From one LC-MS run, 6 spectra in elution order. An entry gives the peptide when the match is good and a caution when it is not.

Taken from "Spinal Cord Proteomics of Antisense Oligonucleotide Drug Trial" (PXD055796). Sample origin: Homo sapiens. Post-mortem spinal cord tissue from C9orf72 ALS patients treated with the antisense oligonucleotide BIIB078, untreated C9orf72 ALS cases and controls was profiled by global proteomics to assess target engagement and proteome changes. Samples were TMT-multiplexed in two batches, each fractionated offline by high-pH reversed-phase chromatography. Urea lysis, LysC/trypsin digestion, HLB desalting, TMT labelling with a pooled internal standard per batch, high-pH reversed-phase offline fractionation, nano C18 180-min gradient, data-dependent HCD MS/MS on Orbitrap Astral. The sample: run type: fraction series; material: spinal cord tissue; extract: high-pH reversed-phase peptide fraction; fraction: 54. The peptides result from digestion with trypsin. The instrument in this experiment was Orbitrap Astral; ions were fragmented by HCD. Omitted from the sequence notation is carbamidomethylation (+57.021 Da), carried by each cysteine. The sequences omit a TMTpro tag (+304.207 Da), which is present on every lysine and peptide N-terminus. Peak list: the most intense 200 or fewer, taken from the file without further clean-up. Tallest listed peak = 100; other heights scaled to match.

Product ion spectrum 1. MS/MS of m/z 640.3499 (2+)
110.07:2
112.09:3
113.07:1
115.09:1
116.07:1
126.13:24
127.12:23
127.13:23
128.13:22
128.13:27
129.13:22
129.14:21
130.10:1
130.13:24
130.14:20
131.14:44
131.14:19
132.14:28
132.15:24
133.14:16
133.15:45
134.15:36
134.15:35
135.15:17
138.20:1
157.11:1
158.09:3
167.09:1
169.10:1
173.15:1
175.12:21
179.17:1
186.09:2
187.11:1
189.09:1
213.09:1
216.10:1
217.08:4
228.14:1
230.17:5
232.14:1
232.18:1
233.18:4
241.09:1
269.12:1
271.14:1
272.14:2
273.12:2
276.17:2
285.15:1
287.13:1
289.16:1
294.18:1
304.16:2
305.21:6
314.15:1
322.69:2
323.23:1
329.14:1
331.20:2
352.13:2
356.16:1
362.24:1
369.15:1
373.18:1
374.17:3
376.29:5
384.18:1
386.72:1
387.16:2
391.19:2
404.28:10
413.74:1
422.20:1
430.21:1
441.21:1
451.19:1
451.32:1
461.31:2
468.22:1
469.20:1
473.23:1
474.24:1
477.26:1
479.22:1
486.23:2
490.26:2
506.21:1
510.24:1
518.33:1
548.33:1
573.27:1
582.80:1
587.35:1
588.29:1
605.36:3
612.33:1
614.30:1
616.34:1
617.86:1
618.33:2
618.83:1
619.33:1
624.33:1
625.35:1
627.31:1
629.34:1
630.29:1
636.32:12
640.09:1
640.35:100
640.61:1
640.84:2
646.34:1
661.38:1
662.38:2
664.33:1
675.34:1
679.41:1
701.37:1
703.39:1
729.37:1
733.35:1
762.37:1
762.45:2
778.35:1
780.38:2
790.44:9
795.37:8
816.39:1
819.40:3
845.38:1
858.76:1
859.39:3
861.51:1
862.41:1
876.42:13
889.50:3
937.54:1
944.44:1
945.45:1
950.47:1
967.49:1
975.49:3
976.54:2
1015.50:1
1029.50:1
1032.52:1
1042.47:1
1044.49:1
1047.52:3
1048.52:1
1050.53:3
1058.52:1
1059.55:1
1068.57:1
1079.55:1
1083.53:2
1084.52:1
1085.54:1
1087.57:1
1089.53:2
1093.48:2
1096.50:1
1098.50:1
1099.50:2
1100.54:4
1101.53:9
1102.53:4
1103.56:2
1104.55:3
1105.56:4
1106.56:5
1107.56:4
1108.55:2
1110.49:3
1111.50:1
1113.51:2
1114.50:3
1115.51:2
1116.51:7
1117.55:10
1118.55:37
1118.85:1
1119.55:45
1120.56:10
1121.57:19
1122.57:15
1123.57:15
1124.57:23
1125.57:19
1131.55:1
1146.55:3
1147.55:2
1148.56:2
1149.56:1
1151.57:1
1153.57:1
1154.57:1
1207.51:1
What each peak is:
m/z 175.12: y1
m/z 304.16: y2
m/z 391.19: y3
m/z 490.26: y4
m/z 618.33: y5
m/z 675.34: y6
m/z 762.37: y7
m/z 819.40: y8
m/z 876.42: y9
m/z 404.28: b1
m/z 461.31: b2
m/z 518.33: b3
m/z 605.36: b4
m/z 662.38: b5
m/z 790.44: b6
m/z 889.50: b7
m/z 976.54: b8
m/z 157.11: y1-H2O
m/z 158.09: y1-NH3
m/z 287.13: y2-NH3
m/z 373.18: y3-H2O
m/z 374.17: y3-NH3
m/z 473.23: y4-NH3
m/z 859.39: y9-NH3
m/z 587.35: b4-H2O
m/z 1087.57: b9-H2O
m/z 376.29: a1
m/z 762.45: a6
m/z 861.51: a7
m/z 640.35: precursor++
m/z 273.12: int SGQ
m/z 285.15: int GQV
m/z 112.09: imm. R-NH3
m/z 305.21: whole tag
m/z 126.13: reporter ion
m/z 127.12: reporter ion
m/z 127.13: reporter ion
m/z 128.13: reporter ion
m/z 128.13: reporter ion
m/z 129.13: reporter ion
m/z 129.14: reporter ion
m/z 130.13: reporter ion
m/z 130.14: reporter ion
m/z 131.14: reporter ion
m/z 131.14: reporter ion
m/z 132.14: reporter ion
m/z 132.15: reporter ion
m/z 133.14: reporter ion
m/z 133.15: reporter ion
m/z 134.15: reporter ion
m/z 134.15: reporter ion
m/z 135.15: reporter ion
m/z 619.33: y5 isotope
m/z 640.84: precursor++ isotope
Putative peptide: VGGSGQVSER [very strong]
PTMs: only the fixed ones | Precursor error: -0.0 ppm | Share of listed intensity explained: 63% | Backbone bonds with an ion: 9 of 9 | Order not fixed by the main ion series: none

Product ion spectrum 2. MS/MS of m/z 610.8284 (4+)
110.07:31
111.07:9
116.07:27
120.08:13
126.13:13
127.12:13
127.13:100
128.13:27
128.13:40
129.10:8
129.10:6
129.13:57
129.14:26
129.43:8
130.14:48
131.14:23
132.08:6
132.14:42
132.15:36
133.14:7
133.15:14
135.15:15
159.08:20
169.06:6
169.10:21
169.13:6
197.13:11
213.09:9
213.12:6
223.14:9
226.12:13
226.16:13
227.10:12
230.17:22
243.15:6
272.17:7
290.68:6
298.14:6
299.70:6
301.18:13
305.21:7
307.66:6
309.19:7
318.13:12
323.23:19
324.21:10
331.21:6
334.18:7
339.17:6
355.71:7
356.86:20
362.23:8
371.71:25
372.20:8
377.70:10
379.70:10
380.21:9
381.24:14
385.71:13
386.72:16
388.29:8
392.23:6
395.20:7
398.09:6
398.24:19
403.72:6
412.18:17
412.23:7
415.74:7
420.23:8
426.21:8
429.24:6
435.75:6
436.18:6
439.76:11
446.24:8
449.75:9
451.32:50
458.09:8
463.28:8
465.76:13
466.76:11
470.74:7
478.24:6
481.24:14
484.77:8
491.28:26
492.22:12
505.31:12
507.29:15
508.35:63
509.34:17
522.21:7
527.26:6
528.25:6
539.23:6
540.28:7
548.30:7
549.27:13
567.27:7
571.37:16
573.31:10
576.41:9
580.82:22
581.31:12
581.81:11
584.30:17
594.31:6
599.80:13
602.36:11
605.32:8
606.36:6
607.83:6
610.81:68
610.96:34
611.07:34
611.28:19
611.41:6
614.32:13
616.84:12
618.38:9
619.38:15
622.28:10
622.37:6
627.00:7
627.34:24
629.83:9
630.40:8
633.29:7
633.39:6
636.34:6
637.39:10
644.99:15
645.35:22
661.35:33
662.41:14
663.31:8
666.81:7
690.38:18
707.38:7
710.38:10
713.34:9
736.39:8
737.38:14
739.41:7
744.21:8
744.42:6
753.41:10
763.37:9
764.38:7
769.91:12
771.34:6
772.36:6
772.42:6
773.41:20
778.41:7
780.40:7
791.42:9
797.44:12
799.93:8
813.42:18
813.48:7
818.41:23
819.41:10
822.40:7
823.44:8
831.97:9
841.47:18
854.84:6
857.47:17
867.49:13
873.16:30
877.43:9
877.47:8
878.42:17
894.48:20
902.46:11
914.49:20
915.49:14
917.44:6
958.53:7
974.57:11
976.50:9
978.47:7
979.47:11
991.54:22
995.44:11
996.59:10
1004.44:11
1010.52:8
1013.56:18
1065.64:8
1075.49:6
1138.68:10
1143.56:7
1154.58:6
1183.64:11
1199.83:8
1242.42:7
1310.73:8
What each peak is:
m/z 451.32: y1
m/z 508.35: y2
m/z 637.39: y3
m/z 823.44: y5
m/z 412.23: y5++
m/z 894.48: y6
m/z 991.54: y7
m/z 573.31: y9++
m/z 362.23: b1
m/z 491.28: b2
m/z 661.35: b4
m/z 857.47: b6
m/z 914.49: b7
m/z 1013.56: b8
m/z 619.38: y3-H2O
m/z 877.47: y6-NH3
m/z 463.28: a2
m/z 226.12: int GPA
m/z 305.21: whole tag
m/z 126.13: reporter ion
m/z 127.12: reporter ion
m/z 127.13: reporter ion
m/z 128.13: reporter ion
m/z 128.13: reporter ion
m/z 129.13: reporter ion
m/z 129.14: reporter ion
m/z 130.14: reporter ion
m/z 131.14: reporter ion
m/z 132.14: reporter ion
m/z 132.15: reporter ion
m/z 133.14: reporter ion
m/z 133.15: reporter ion
m/z 135.15: reporter ion
m/z 915.49: b7 isotope
Putative peptide: GEP(+15.99)GPVGVQGPPGPAGEEGK [moderate]

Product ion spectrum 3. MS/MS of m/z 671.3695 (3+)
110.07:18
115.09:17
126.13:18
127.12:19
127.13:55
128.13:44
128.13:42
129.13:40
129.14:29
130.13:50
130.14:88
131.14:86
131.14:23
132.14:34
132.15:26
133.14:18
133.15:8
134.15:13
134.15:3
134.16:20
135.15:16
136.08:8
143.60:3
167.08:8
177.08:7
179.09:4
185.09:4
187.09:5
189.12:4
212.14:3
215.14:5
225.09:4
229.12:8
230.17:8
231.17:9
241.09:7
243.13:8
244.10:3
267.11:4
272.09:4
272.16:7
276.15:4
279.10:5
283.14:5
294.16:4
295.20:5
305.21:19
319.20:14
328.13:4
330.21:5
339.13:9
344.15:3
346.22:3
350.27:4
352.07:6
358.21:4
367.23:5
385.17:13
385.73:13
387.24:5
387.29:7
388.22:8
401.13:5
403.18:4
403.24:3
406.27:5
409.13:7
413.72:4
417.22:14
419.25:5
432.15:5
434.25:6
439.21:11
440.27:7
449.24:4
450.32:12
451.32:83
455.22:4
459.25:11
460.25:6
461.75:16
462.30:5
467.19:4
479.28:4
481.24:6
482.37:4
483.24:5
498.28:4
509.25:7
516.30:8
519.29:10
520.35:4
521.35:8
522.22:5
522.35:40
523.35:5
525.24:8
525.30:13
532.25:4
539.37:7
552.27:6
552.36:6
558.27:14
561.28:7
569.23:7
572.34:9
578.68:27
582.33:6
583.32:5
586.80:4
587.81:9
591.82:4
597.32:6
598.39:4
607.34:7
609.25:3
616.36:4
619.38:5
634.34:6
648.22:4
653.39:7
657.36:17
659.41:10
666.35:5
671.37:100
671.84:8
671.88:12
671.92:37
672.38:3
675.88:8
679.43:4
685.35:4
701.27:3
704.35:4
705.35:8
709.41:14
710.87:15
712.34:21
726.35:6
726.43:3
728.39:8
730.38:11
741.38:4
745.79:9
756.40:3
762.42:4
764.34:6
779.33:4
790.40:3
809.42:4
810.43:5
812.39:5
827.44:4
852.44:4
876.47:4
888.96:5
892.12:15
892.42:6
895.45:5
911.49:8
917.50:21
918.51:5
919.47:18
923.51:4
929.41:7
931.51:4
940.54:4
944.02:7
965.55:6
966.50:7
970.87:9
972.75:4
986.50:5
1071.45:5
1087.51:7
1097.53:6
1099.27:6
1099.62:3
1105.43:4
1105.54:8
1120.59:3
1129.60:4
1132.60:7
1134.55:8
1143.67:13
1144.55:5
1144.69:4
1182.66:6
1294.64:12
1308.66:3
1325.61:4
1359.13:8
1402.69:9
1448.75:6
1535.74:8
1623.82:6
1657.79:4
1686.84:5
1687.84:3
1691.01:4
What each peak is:
m/z 451.32: y1
m/z 522.35: y2
m/z 659.41: y3
m/z 330.21: y3++
m/z 917.50: y5
m/z 459.25: y5++
m/z 1143.67: y7
m/z 572.34: y7++
m/z 434.25: b1
m/z 597.32: b2
m/z 712.34: b3
m/z 385.73: y4-H2O++
m/z 406.27: a1
m/z 110.07: imm. H
m/z 136.08: imm. Y
m/z 305.21: whole tag
m/z 126.13: reporter ion
m/z 127.12: reporter ion
m/z 127.13: reporter ion
m/z 128.13: reporter ion
m/z 128.13: reporter ion
m/z 129.13: reporter ion
m/z 129.14: reporter ion
m/z 130.13: reporter ion
m/z 130.14: reporter ion
m/z 131.14: reporter ion
m/z 131.14: reporter ion
m/z 132.14: reporter ion
m/z 132.15: reporter ion
m/z 133.14: reporter ion
m/z 133.15: reporter ion
m/z 134.15: reporter ion
m/z 134.15: reporter ion
m/z 134.16: reporter ion
m/z 135.15: reporter ion
m/z 918.51: y5 isotope
Putative peptide: EYDRLLEEHAK selected as M+1 [strong]
PTMs: only the fixed ones | Share of listed intensity explained: 44% | Backbone bonds with an ion: 8 of 10 | Order not fixed by the main ion series: none

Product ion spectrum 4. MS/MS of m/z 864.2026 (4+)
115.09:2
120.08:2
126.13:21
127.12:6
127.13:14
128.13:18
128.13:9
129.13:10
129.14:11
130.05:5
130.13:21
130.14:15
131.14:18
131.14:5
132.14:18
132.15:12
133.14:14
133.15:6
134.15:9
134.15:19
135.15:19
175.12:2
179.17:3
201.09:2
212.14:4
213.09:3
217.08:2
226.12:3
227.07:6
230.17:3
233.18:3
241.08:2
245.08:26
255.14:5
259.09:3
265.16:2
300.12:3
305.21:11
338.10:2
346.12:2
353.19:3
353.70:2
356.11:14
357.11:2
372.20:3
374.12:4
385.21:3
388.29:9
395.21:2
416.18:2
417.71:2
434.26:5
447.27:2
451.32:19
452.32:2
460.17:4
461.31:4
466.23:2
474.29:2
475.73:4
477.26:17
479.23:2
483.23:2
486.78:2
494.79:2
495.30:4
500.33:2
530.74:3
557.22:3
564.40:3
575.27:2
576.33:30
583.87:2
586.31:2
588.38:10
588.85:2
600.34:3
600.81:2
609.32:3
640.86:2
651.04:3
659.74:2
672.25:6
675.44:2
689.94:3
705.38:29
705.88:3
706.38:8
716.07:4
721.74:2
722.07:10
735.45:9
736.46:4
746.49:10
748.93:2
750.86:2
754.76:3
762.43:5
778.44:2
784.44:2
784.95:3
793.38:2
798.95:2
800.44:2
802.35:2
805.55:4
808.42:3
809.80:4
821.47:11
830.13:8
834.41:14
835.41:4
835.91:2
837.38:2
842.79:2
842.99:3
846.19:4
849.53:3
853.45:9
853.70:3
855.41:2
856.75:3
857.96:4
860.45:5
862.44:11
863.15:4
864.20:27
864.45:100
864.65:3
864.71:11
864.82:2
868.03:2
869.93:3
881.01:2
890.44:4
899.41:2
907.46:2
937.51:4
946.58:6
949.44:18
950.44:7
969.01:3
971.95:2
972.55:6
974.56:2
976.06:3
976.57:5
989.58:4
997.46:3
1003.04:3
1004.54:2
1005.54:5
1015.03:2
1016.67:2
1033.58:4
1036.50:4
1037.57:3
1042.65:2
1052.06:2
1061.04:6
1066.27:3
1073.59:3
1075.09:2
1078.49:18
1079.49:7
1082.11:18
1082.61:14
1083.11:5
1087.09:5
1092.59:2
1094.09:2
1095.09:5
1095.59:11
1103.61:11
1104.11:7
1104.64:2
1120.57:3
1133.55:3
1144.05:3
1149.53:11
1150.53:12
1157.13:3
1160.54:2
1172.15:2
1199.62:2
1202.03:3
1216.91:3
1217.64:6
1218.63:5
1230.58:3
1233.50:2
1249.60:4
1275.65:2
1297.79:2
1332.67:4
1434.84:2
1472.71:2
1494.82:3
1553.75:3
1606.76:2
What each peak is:
m/z 451.32: y1
m/z 588.38: y2
m/z 735.45: y3
m/z 1103.61: y13++
m/z 477.26: b2
m/z 576.33: b3
m/z 705.38: b4
m/z 834.41: b5
m/z 949.44: b6
m/z 1078.49: b7
m/z 1149.53: b8
m/z 881.01: y9-NH3++
m/z 1095.09: y13-NH3++
m/z 1230.58: b9-H2O
m/z 864.20: precursor++++
m/z 300.12: int PDS
m/z 346.12: int SEQ(+0.98)
m/z 356.11: int EED-H2O
m/z 374.12: int EED
m/z 120.08: imm. F
m/z 305.21: whole tag
m/z 126.13: reporter ion
m/z 127.12: reporter ion
m/z 127.13: reporter ion
m/z 128.13: reporter ion
m/z 128.13: reporter ion
m/z 129.13: reporter ion
m/z 129.14: reporter ion
m/z 130.13: reporter ion
m/z 130.14: reporter ion
m/z 131.14: reporter ion
m/z 131.14: reporter ion
m/z 132.14: reporter ion
m/z 132.15: reporter ion
m/z 133.14: reporter ion
m/z 133.15: reporter ion
m/z 134.15: reporter ion
m/z 134.15: reporter ion
m/z 135.15: reporter ion
m/z 357.11: int EED-H2O isotope
m/z 452.32: y1 isotope
m/z 706.38: b4 isotope
m/z 736.46: y3 isotope
m/z 835.41: b5 isotope
m/z 864.45: precursor++++ isotope
m/z 864.71: precursor++++ 2nd isotope
m/z 950.44: b6 isotope
m/z 1079.49: b7 isotope
m/z 1095.59: y13-NH3++ isotope
m/z 1104.11: y13++ isotope
m/z 1150.53: b8 isotope
Putative peptide: GDVEEDEAVPDSEQ(+0.98)DIKPRFHK [strong]
PTMs: deamidation on Q14 | Precursor error: -2.0 ppm | Share of listed intensity explained: 56% | Backbone bonds with an ion: 11 of 21 | Order not fixed by the main ion series: G1-D2, P10-R19

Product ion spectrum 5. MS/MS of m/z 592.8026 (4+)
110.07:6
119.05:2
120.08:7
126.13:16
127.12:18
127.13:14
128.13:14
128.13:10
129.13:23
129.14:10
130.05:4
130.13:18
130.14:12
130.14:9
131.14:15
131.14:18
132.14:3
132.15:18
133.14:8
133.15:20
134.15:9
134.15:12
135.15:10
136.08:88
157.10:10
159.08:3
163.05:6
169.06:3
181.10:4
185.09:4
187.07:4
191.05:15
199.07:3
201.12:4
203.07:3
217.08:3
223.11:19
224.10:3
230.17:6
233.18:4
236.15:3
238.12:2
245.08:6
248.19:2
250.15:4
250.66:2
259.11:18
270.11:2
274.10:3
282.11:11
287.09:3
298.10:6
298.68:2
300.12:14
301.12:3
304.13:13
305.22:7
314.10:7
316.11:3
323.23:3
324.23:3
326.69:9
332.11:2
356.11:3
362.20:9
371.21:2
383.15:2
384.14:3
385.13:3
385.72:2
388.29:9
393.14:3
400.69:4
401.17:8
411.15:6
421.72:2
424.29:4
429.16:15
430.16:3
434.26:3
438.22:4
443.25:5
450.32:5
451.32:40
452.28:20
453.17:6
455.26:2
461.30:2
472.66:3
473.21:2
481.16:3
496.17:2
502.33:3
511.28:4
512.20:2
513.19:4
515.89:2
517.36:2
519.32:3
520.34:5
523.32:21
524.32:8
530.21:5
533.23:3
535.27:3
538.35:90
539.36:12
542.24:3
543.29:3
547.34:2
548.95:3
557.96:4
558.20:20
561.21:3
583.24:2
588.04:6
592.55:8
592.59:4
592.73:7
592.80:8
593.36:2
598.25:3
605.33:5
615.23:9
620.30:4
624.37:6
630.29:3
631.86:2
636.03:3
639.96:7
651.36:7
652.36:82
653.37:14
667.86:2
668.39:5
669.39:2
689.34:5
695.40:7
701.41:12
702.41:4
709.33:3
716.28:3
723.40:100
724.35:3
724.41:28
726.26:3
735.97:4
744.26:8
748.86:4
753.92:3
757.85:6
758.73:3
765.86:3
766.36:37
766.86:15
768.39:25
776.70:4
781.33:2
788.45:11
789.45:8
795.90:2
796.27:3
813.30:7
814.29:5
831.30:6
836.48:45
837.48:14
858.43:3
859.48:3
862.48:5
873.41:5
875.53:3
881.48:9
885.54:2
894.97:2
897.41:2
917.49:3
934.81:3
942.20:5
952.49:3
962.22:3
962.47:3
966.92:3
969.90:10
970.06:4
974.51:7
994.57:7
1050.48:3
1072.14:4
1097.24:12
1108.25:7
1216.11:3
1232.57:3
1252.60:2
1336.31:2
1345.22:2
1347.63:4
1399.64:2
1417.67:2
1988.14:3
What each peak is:
m/z 451.32: y1
m/z 538.35: y2
m/z 701.41: y3
m/z 788.45: y4
m/z 917.49: y5
m/z 974.51: y6
m/z 1347.63: y9
m/z 766.36: y11++
m/z 858.43: y13++
m/z 452.28: b1
m/z 523.32: b2
m/z 652.36: b3
m/z 723.40: b4
m/z 836.48: b5
m/z 520.34: y2-H2O
m/z 385.72: y4-H2O++
m/z 709.33: y10-NH3++
m/z 757.85: y11-NH3++
m/z 424.29: a1
m/z 624.37: a3
m/z 695.40: a4
m/z 588.04: precursor-H2O++++
m/z 157.10: int PS-CO
m/z 159.08: int EG-CO
m/z 169.06: int EG-H2O
m/z 185.09: int PS
m/z 187.07: int EG
m/z 199.07: int ES-H2O
m/z 203.07: int SD
m/z 217.08: int ES
m/z 245.08: int DE
m/z 274.10: int GES
m/z 282.11: int PSD-H2O
m/z 298.10: int EEG-H2O
m/z 300.12: int PSD
m/z 314.10: int SDE-H2O
m/z 316.11: int EEG
m/z 332.11: int SDE
m/z 429.16: int PSDE
m/z 558.20: int PSDEE
m/z 615.23: int PSDEEG
m/z 120.08: imm. F
m/z 136.08: imm. Y
m/z 305.22: whole tag
m/z 126.13: reporter ion
m/z 127.12: reporter ion
m/z 127.13: reporter ion
m/z 128.13: reporter ion
m/z 128.13: reporter ion
m/z 129.13: reporter ion
m/z 129.14: reporter ion
m/z 130.13: reporter ion
m/z 130.14: reporter ion
m/z 130.14: reporter ion
m/z 131.14: reporter ion
m/z 131.14: reporter ion
m/z 132.14: reporter ion
m/z 132.15: reporter ion
m/z 133.14: reporter ion
m/z 133.15: reporter ion
m/z 134.15: reporter ion
m/z 134.15: reporter ion
m/z 135.15: reporter ion
m/z 301.12: int PSD isotope
m/z 430.16: int PSDE isotope
m/z 524.32: b2 isotope
m/z 539.36: y2 isotope
m/z 653.37: b3 isotope
m/z 702.41: y3 isotope
m/z 724.41: b4 isotope
m/z 766.86: y11++ isotope
m/z 789.45: y4 isotope
m/z 837.48: b5 isotope
Putative peptide: FAEALPSDEEGESYSK selected as M+1 [very strong]
PTMs: only the fixed ones | Share of listed intensity explained: 66% | Backbone bonds with an ion: 12 of 15 | Order not fixed by the main ion series: P6-S7, D8-E10

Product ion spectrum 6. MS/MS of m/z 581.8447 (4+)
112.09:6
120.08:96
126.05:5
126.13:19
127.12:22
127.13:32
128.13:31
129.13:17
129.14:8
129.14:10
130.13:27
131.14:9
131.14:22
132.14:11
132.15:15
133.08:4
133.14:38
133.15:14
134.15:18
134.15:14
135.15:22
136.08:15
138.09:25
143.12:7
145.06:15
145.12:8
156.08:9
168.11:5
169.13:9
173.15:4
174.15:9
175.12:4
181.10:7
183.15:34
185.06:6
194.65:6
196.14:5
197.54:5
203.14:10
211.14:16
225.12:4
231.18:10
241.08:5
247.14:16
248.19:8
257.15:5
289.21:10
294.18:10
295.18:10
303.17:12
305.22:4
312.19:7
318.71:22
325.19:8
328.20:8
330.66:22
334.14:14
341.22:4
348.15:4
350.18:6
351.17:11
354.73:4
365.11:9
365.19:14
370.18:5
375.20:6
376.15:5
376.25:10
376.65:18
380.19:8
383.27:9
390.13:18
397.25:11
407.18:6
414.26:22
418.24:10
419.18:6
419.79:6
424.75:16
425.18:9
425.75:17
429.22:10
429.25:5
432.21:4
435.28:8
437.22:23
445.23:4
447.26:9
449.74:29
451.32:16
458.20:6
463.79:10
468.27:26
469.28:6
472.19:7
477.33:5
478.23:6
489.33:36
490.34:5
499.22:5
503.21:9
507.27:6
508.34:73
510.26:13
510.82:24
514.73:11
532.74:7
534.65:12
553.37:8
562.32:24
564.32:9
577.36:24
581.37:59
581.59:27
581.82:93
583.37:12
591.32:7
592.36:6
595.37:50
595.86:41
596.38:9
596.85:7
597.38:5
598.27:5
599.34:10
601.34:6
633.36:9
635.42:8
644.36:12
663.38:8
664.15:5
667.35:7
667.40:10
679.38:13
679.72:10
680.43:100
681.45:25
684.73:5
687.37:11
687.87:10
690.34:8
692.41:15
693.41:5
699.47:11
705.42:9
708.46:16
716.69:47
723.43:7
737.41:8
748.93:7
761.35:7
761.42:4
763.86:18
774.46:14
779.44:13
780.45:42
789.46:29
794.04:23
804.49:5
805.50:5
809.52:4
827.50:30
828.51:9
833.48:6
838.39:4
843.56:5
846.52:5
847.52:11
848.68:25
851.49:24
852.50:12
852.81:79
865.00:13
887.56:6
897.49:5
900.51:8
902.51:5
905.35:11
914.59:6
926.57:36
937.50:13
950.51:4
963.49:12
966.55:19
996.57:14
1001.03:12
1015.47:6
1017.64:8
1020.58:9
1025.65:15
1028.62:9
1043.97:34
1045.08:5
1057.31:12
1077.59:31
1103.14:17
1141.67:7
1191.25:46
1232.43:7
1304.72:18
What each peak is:
m/z 451.32: y1
m/z 508.34: y2
m/z 595.37: y3
m/z 708.46: y4
m/z 354.73: y4++
m/z 748.93: y11++
m/z 468.27: b1
m/z 680.43: b3
m/z 827.50: b4
m/z 926.57: b5
m/z 1304.72: b8
m/z 577.36: y3-H2O
m/z 553.37: a2
m/z 581.59: precursor++++
m/z 294.18: int PLT-H2O
m/z 312.19: int PLT
m/z 447.26: int VFVT
m/z 478.23: int VTNY
m/z 120.08: imm. F
m/z 136.08: imm. Y
m/z 305.22: whole tag
m/z 126.13: reporter ion
m/z 127.12: reporter ion
m/z 127.13: reporter ion
m/z 128.13: reporter ion
m/z 129.13: reporter ion
m/z 129.14: reporter ion
m/z 129.14: reporter ion
m/z 130.13: reporter ion
m/z 131.14: reporter ion
m/z 131.14: reporter ion
m/z 132.14: reporter ion
m/z 132.15: reporter ion
m/z 133.14: reporter ion
m/z 133.15: reporter ion
m/z 134.15: reporter ion
m/z 134.15: reporter ion
m/z 135.15: reporter ion
m/z 469.28: b1 isotope
m/z 596.38: y3 isotope
m/z 597.38: y3 2nd isotope
m/z 828.51: b4 isotope
Putative peptide: YIVFVTNYPLTISGK selected as M+1 [very strong]
PTMs: only the fixed ones | Share of listed intensity explained: 32% | Backbone bonds with an ion: 9 of 14 | Order not fixed by the main ion series: I2-V3, T6-Y8, P9-T11